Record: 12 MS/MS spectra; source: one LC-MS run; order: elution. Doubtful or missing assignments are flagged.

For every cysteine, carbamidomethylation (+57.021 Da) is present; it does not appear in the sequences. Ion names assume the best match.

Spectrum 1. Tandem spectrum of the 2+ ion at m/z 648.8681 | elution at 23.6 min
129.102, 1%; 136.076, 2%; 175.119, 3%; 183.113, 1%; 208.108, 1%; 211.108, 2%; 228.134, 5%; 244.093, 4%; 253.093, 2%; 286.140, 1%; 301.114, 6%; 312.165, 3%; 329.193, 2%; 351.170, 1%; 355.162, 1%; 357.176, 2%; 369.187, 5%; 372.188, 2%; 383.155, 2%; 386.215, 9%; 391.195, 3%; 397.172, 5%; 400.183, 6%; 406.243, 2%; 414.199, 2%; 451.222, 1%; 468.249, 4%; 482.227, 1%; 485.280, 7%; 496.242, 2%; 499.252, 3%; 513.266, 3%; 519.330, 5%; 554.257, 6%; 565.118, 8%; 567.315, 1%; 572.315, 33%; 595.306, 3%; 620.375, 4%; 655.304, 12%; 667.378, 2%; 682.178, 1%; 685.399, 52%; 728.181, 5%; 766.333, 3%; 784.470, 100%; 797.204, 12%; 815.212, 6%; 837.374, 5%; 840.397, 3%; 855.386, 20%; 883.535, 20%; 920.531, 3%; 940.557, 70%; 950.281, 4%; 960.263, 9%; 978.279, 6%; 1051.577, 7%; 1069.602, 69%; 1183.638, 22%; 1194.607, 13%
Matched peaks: 784.470 y8, 940.557 y10, 1069.602 y11, 685.399 y7, 572.315 y6, 1183.638 y12, 883.535 y9, 386.215 y4, 485.280 y5, 301.114 internal NEG, 400.183 internal NEGV, 369.187 y4-NH3, 397.172 b4-NH3, 228.134 b2, 244.093 internal NE, 513.266 b5, 175.119 y1, 595.306 b6-NH3, 312.165 y3-NH3, 414.199 b4, 329.193 y3, 496.242 b5-NH3, 357.176 b3, 211.108 b2-NH3, 286.140 internal EGV
Likeliest peptide: INEGVVISVGPGR, fair, 75%

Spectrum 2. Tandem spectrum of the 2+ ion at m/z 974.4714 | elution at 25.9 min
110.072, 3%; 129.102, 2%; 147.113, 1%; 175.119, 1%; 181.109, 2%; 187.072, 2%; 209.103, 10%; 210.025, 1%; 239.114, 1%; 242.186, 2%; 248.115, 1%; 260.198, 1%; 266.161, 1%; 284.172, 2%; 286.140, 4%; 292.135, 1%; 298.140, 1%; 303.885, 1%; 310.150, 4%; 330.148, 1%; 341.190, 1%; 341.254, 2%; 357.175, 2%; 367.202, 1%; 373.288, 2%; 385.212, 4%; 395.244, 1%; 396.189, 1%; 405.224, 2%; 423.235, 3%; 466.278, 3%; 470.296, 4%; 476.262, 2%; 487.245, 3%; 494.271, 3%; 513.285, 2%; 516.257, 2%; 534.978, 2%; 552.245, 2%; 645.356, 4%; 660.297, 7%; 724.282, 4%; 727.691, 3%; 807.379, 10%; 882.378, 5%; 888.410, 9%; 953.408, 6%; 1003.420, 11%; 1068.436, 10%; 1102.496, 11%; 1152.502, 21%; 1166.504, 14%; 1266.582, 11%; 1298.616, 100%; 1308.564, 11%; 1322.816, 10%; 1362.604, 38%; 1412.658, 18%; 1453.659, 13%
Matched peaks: 1152.502 y9, 1453.659 y12, 209.103 b2, 807.379 y6, 310.150 b3, 385.212 y3, 494.271 b5, 110.072 imm. H, 423.235 b4, 466.278 a5, 284.172 y2, 405.224 b4-H2O, 129.102 y1-H2O, 476.262 b5-H2O, 181.109 a2, 516.257 y4, 292.135 b3-H2O, 367.202 y3-H2O, 266.161 y2-H2O, 147.113 y1
Likeliest peptide: HATLASTLESEYQMTHK with an M+1 precursor, firm, 99%
Intensity explained: 23%
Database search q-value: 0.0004

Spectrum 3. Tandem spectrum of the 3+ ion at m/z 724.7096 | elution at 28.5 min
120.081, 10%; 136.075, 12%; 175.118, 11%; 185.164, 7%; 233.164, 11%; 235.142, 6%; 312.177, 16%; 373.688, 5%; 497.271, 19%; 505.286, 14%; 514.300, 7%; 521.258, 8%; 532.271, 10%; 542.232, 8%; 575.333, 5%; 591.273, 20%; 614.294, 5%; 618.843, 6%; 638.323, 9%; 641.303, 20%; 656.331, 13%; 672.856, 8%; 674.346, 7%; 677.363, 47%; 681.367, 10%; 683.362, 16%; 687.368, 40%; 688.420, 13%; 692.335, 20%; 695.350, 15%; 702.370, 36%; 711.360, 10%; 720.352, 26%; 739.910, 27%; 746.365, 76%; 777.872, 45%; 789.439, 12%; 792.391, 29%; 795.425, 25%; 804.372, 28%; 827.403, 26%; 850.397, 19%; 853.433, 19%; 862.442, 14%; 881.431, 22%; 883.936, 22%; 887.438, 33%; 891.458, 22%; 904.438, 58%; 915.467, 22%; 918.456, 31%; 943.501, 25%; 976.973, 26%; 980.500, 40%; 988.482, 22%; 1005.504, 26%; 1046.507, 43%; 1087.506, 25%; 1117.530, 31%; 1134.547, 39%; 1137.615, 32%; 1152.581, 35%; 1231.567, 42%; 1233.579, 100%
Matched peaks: 677.363 y6, 1134.547 y10, 792.391 y7, 1005.504 y9, 988.482 y9-NH3, 891.458 y8, 853.433 b16++, 688.420 b7, 136.075 imm. Y, 681.367 b13-H2O++, 575.333 b6
Likeliest peptide: LAHPVGIVSYENVDPNVGYK with an M+1 precursor, good, 90%
Intensity explained: 16%
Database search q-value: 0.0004

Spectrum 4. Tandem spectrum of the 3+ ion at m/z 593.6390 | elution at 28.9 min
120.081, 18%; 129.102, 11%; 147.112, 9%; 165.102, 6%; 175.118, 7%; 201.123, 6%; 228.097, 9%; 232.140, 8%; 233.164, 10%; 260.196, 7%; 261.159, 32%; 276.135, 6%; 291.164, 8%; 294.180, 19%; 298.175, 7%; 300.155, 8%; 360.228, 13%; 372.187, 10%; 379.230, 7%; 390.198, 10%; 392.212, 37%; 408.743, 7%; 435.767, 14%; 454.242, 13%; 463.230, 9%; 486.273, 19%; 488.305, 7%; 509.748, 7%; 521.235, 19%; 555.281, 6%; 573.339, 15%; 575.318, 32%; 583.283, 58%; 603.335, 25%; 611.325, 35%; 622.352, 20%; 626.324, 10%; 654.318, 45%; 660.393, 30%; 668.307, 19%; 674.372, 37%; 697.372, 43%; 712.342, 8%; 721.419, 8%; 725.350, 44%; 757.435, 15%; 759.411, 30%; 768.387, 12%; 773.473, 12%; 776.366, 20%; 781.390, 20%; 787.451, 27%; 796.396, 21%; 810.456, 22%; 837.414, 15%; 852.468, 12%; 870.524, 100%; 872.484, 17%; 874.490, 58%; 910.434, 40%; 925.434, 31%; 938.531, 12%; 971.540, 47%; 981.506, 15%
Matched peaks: 583.283 b5, 654.318 b6, 725.350 b7, 925.434 b9, 796.396 b8, 294.180 y2, 120.081 imm. F, 981.506 y8, 454.242 b4, 360.228 internal IVF, 852.468 y7, 129.102 y1-H2O, 626.324 a6, 463.230 b9++, 147.112 y1, 721.419 y6
Likeliest peptide: RAPEEAAAEMNTIVFK with an M+2 precursor, firm, 99%
Intensity explained: 26%
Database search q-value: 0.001

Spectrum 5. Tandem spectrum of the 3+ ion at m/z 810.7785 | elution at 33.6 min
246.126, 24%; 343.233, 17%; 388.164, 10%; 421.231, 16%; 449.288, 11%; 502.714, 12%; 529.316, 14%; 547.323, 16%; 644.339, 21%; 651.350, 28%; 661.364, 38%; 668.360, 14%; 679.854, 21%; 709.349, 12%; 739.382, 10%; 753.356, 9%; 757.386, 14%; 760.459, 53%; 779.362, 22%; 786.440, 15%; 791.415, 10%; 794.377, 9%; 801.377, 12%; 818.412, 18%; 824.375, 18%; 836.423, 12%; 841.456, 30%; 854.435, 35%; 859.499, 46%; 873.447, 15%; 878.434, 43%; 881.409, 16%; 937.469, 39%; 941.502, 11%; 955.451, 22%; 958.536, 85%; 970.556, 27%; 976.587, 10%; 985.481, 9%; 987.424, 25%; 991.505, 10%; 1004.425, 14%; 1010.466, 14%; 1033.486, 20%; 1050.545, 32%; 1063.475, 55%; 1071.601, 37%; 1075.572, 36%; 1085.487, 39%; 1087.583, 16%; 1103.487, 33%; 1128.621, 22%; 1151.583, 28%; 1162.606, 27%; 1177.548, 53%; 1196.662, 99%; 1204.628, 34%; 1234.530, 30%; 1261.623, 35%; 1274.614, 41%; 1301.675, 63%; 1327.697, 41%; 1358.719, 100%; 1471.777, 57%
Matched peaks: 1358.719 y13, 958.536 b9, 1301.675 y12, 1471.777 y14, 760.459 y7, 661.364 b6, 1071.601 b10, 1075.572 y10, 1204.628 y11, 841.456 b8-H2O, 651.350 y12++, 1128.621 b11, 679.854 y13++, 644.339 b6-NH3, 547.323 b5, 421.231 b8-H2O++, 529.316 b5-H2O, 941.502 b9-NH3
Likeliest peptide: KGYVVNPTVLGPEDTVGKLDSIK with an M+1 precursor, good, 90%
Intensity explained: 38%
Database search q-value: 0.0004

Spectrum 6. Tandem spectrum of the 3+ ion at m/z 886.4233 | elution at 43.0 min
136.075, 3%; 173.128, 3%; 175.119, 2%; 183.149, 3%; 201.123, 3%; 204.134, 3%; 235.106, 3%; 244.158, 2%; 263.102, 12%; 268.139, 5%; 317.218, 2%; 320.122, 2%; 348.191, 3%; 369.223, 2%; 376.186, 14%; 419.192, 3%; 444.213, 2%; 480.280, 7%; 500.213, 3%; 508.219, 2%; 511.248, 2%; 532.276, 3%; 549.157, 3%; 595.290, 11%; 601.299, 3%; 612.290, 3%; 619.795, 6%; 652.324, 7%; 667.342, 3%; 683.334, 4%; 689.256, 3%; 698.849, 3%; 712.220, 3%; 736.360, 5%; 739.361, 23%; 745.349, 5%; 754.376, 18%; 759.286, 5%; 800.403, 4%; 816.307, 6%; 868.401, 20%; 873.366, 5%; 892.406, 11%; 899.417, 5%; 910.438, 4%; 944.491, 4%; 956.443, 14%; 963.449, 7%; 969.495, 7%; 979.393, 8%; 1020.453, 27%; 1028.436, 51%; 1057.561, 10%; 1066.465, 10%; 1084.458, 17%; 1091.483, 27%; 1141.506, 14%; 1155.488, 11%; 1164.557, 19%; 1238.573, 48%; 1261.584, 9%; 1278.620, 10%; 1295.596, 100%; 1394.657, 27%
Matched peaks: -
Likeliest peptide: none found

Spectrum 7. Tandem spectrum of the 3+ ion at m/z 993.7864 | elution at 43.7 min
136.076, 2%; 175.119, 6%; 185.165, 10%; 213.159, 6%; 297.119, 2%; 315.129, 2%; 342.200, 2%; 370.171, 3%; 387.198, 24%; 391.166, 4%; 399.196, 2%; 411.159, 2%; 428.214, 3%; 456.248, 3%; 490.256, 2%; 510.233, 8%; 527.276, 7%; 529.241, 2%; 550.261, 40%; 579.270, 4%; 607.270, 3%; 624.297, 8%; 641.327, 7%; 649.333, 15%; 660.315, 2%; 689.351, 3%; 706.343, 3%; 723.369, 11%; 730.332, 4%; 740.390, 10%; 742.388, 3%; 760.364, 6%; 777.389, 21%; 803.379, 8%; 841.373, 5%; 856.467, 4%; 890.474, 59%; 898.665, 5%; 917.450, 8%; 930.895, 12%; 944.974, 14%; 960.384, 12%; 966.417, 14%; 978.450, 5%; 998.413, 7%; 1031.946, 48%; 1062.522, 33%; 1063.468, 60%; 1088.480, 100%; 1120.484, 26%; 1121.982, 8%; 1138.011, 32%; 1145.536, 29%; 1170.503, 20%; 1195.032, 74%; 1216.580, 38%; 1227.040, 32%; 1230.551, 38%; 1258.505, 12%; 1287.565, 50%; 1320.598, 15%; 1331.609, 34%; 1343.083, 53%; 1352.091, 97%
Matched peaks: 1088.480 y19-CH4SO++, 890.474 y7, 550.261 y4, 1062.522 y9, 1227.040 y21++, 1120.484 y19++, 387.198 y3, 777.389 y6, 649.333 y5, 966.417 y17-CH4SO++, 723.369 b7-NH3, 740.390 b7, 185.165 a2, 624.297 b6-NH3, 998.413 y17++, 641.327 b6, 175.119 y1, 760.364 y6-NH3, 213.159 b2, 428.214 internal IENA, 370.171 y3-NH3, 456.248 b4, 399.196 internal NANV, 315.129 internal ENA, 342.200 b3, 136.076 imm. Y, 297.119 internal ENA-H2O
Likeliest peptide: VIENANVIMATYQDDAM(ox)GDIQVYPDR and a sodium ion in place of a proton (+21.982 Da), position not fixed by the fragments, fair, 75%; VIENANVIM(ox)ATYQDDAMGDIQVYPDR with a sodium ion in place of a proton (+21.982 Da) (unlocalised), speculative, 15%

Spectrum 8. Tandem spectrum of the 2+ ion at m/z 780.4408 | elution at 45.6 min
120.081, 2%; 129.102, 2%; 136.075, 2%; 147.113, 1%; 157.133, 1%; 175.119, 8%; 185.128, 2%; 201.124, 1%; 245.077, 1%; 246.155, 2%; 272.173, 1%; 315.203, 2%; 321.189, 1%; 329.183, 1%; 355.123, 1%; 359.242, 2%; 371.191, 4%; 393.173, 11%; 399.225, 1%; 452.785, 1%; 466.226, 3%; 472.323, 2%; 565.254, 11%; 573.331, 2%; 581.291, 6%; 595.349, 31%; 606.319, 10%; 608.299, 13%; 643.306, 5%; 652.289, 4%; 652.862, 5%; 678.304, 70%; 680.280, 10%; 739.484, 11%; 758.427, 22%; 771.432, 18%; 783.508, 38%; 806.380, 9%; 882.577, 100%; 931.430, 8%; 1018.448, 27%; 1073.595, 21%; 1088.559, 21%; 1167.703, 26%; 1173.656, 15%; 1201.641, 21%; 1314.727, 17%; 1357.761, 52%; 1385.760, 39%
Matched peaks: 882.577 y8, 678.304 b7, 1357.761 a14, 1385.760 b14, 783.508 y7, 1167.703 y11, 1088.559 b11, 1201.641 b12, 771.432 prec-H2O++, 1314.727 b13, 393.173 b4, 175.119 y1, 652.862 y12++, 185.128 b2, 359.242 y3, 472.323 y4, 246.155 y2, 157.133 a2
Likeliest peptide: LAADVADVPTLIIAR with a sodium ion in place of a proton (+21.982 Da); the site is not settled, good, 90%

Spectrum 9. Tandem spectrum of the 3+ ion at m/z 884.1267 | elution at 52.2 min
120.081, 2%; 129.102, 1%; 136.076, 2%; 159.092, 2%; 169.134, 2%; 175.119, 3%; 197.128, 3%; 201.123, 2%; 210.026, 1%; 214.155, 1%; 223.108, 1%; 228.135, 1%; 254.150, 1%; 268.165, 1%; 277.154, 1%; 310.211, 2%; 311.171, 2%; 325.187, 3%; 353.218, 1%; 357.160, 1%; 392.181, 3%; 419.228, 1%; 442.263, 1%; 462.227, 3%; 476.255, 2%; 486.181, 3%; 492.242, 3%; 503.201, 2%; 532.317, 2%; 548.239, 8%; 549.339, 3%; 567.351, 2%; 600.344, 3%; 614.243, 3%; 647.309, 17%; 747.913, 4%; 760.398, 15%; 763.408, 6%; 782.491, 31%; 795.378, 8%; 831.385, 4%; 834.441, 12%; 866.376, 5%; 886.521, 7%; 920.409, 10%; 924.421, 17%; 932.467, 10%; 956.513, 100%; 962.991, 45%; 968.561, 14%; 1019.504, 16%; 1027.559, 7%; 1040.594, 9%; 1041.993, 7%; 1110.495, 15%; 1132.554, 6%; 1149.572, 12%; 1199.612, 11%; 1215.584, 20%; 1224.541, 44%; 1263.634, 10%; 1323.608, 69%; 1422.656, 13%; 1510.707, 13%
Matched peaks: 956.513 y10, 647.309 y7, 760.398 y8, 548.239 y6, 1027.559 y11, 614.243 internal PDSADQ, 175.119 y1, 549.339 b6-H2O, 486.181 internal PDSAD, 567.351 b6, 310.211 internal PVL, 254.150 b3, 268.165 internal APV
Likeliest peptide: GPVLSLISLEPDSADQAPVIVSGGGDR with an M+1 precursor, good, 85%; GPVLSLISLEPDSADQ(deam)APVIVSGGGDR, speculative, 5%
Intensity explained: 26%
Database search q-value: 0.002

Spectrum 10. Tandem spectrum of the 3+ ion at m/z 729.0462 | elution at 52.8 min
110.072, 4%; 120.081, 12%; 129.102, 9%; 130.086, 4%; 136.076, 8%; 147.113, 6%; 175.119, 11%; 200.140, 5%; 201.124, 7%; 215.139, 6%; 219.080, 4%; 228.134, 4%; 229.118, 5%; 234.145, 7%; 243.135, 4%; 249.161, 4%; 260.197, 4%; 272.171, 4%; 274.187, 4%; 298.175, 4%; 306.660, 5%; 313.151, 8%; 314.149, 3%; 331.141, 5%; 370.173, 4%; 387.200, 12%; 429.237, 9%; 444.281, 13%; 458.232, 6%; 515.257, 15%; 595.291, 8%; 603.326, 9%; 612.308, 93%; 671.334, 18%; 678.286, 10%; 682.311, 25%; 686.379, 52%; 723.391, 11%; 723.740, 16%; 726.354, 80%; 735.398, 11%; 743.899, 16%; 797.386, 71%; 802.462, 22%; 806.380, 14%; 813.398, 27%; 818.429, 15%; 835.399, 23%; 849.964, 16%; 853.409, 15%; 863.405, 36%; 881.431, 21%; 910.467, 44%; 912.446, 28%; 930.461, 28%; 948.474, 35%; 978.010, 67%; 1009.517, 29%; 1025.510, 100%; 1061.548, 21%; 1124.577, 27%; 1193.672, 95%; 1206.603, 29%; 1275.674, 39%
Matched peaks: -
Likeliest peptide: none found

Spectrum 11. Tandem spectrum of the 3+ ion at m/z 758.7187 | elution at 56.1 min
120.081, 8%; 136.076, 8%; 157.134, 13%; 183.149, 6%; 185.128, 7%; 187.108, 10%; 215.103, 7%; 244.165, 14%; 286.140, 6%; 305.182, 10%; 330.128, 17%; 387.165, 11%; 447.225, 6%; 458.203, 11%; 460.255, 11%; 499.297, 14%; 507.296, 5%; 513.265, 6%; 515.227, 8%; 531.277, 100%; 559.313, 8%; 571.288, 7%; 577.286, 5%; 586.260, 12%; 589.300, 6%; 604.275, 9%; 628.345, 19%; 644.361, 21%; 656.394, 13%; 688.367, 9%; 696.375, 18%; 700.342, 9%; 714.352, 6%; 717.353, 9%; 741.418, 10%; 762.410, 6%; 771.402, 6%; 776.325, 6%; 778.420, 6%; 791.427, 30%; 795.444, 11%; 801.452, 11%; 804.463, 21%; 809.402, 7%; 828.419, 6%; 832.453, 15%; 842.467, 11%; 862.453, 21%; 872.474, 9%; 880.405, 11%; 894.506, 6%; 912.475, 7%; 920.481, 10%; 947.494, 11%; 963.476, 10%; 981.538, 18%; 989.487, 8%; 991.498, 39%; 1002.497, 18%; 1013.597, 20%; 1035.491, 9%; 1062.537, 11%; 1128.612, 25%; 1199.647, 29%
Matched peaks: 531.277 y5, 991.498 y9, 791.427 y7, 644.361 y6, 862.453 y8, 157.134 internal AL-CO, 586.260 b6-H2O, 880.405 b8, 387.165 b3-H2O, 458.203 b4-H2O, 963.476 b9-H2O, 187.108 y2-NH3, 305.182 y3, 717.353 b7, 604.275 b6, 688.367 y13-H2O++, 700.342 b7-NH3, 120.081 imm. F, 515.227 b5-H2O, 136.076 imm. Y, 185.128 internal AL, 513.265 y5-H2O, 447.225 internal VEAF
Likeliest peptide: EQFAGALYTTTVEAFIPETGK with an M+1 precursor, good, 90%
Intensity explained: 45%
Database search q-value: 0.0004

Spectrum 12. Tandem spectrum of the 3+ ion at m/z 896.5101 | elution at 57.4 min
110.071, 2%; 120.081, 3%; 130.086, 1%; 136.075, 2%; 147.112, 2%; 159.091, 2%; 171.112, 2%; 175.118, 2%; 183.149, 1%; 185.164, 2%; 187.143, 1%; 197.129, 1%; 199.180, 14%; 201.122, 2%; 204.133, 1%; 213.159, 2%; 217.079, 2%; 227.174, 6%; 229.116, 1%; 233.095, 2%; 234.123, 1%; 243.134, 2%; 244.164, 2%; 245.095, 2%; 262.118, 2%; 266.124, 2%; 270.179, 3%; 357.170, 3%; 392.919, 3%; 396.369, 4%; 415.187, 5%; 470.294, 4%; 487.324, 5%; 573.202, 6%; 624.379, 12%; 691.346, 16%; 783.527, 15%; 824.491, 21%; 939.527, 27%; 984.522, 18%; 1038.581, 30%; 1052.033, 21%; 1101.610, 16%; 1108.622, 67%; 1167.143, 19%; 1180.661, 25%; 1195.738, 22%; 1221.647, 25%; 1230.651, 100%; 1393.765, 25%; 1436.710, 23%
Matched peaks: 1230.651 y23++, 1108.622 y21++, 1038.581 y9, 939.527 y8, 1180.661 y11, 1393.765 b13, 1221.647 y23-H2O++, 824.491 y7, 199.180 a2, 624.379 y5, 227.174 b2, 487.324 y4, 470.294 y4-NH3, 243.134 internal IE, 147.112 y1, 266.124 internal HQ, 171.112 internal GL, 110.071 imm. H, 217.079 internal DT, 185.164 internal VL-CO, 244.164 y4++, 201.122 internal SL, 213.159 internal VL, 130.086 y1-NH3
Likeliest peptide: LIEDGLALLRDPSLAAVDTVHQVLK with an M+1 precursor, good, 90%
Intensity explained: 66%
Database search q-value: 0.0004

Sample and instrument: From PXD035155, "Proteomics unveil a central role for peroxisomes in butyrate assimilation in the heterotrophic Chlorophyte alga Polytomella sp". Sample source (organism): Polytomella sp. SAG 198.80. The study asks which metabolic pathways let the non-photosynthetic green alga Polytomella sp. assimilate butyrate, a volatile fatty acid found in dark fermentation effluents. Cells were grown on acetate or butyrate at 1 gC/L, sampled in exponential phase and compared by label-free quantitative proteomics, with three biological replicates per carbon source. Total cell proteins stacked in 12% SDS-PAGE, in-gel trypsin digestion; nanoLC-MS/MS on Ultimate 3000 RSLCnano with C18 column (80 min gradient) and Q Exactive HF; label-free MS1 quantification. Sample details: strain: SAG 198.80; material: cells; medium: HBP medium with butyrate (1 gC/L); time: exponential growth phase. The digesting enzyme was trypsin. Instrument | Q Exactive HF.